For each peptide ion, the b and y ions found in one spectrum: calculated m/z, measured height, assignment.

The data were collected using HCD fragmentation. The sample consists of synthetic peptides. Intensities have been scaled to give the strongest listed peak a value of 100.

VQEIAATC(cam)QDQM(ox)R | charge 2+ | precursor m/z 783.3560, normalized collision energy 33
175.119:18 = y1
228.134:87 = b2
357.177:100 = b3
450.213:25 = y3
565.240:22 = y4
853.329:15 = y6
954.377:29 = y7
1025.414:43 = y8
1096.451:51 = y9
1209.535:13 = y10
1338.578:18 = y11

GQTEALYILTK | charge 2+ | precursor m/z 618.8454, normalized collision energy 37
147.113:45 = y1
186.087:100 = b2
248.160:77 = y2
287.135:17 = b3
361.245:77 = y3
416.178:2 = b4
474.329:46 = y4
637.392:43 = y5
750.476:29 = y6
821.513:42 = y7
950.556:17 = y8
1051.603:23 = y9

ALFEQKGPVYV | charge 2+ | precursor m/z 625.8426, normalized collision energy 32
118.086:15 = y1
185.128:43 = b2
281.150:100 = y2
332.197:14 = b3
380.218:3 = y3
387.711:2 = b7(2+)
436.237:5 = b8(2+)
461.239:19 = b4
477.271:8 = y4
485.771:1 = b9(2+)
534.292:10 = y5
589.298:10 = b5
662.387:25 = y6
717.393:5 = b6
774.414:24 = b7
790.446:14 = y7
871.467:3 = b8
919.488:21 = y8
970.536:33 = b9
1066.557:27 = y9
1133.599:4 = b10

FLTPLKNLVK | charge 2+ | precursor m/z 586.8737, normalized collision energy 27
147.113:17 = y1
246.181:6 = y2
261.160:66 = b2
362.207:37 = b3
406.274:31 = y7(2+)
456.797:89 = y8(2+)
473.308:3 = y4
513.340:9 = y9(2+)
601.403:6 = y5
714.487:3 = y6
811.540:100 = y7
912.588:51 = y8
927.566:11 = b8
1026.635:14 = b9

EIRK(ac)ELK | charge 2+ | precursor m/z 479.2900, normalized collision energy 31
147.113:48 = y1
243.134:2 = b2
260.197:45 = y2
349.695:5 = b5(2+)
358.227:2 = y5(2+)
389.239:2 = y3
399.235:4 = b3
406.237:2 = b6(2+)
414.769:41 = y6(2+)
559.345:5 = y4
569.341:14 = b4
698.383:100 = b5
715.446:8 = y5
811.467:47 = b6

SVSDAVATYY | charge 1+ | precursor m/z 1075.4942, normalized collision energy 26
187.108:7 = b2
274.140:4 = b3
345.145:28 = y2
389.167:18 = b4
446.192:14 = y3
460.204:100 = b5
517.229:16 = y4
559.272:89 = b6
616.298:14 = y5
630.309:56 = b7
687.335:5 = y6
731.357:53 = b8
889.394:2 = y8

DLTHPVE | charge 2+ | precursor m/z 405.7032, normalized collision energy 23
148.060:37 = y1
229.118:28 = b2
247.129:2 = y2
330.166:1 = b3
332.177:1 = b6(2+)
344.182:52 = y3
348.190:6 = y6(2+)
467.225:8 = b4
481.241:5 = y4
564.278:8 = b5
582.288:100 = y5
663.346:22 = b6
695.372:2 = y6

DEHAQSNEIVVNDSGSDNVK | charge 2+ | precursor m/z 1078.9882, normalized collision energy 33
147.113:9 = y1
246.181:11 = y2
360.224:28 = y3
382.136:100 = b3
453.173:75 = b4
475.251:12 = y4
562.283:9 = y5
581.231:63 = b5
619.305:26 = y6
668.263:26 = b6
706.337:61 = y7
782.306:16 = b7
821.364:23 = y8
911.349:67 = b8
935.406:81 = y9
956.953:44 = y18(2+)
1005.935:5 = b19(2+)
1021.475:9 = y19(2+)
1024.433:67 = b9
1034.475:81 = y10
1123.501:60 = b10
1133.543:67 = y11
1222.570:32 = b11
1246.627:26 = y12
1336.613:7 = b12
1375.670:12 = y13
1451.640:7 = b13
1489.713:12 = y14
1576.745:21 = y15
1704.803:7 = y16
1775.841:7 = y17